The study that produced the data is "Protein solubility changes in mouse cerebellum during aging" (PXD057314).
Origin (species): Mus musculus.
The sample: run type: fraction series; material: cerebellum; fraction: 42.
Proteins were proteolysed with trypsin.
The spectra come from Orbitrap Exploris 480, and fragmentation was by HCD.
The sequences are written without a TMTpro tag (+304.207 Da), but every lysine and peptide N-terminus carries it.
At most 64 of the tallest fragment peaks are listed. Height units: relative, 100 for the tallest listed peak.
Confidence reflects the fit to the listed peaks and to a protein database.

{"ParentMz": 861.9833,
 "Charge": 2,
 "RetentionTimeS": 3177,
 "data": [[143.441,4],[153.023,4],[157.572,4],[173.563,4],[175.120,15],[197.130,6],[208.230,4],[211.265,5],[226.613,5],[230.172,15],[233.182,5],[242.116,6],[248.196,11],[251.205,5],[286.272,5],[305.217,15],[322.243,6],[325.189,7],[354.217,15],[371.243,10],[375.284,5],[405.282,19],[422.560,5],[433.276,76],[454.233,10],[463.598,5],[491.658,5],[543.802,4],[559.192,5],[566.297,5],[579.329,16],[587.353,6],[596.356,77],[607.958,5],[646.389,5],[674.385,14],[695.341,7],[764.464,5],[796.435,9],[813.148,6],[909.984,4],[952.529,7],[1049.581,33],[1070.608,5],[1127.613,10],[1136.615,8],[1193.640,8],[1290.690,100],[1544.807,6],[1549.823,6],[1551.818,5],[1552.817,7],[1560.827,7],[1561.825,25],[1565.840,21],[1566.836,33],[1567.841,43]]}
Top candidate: QPGSPGVAEPGAPVR
Est. probability: 99%
PTMs: only the fixed ones; Elemental formula: C69[13C]7H124N20[15N]2O23; Theoretical neutral mass: 1721.9385 Da; Mass error: +7.8 ppm; Backbone bonds with an ion: 9 of 14; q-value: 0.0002; Protein: Solute carrier family 35 (UDP-N-acetylglucosamine (UDP-GlcNAc) transporter), member 3 (Slc35a3, E9Q3V2); Protein positions: 112-126; Order not fixed by the main ion series: G6-V7, A8-E9, P10-A12, P13-V14
Explained peaks:
- 175.12: y1
- 197.13: int(PV)
- 242.12: int(PGS)
- 305.22: intact tag
- 325.19: int(PGVA)
- 354.22: y3-NH3
- 371.24: y3
- 405.28: a1
- 433.28: b1
- 454.23: int(PGVAE)
- 579.33: y6-NH3
- 587.35: b3
- 596.36: y6
- 646.39: a4
- 674.39: b4
- 796.44: y8
- 952.53: y10
- 1049.58: y11
- 1127.61: b9
- 1136.62: y12
- 1193.64: y13
- 1290.69: y14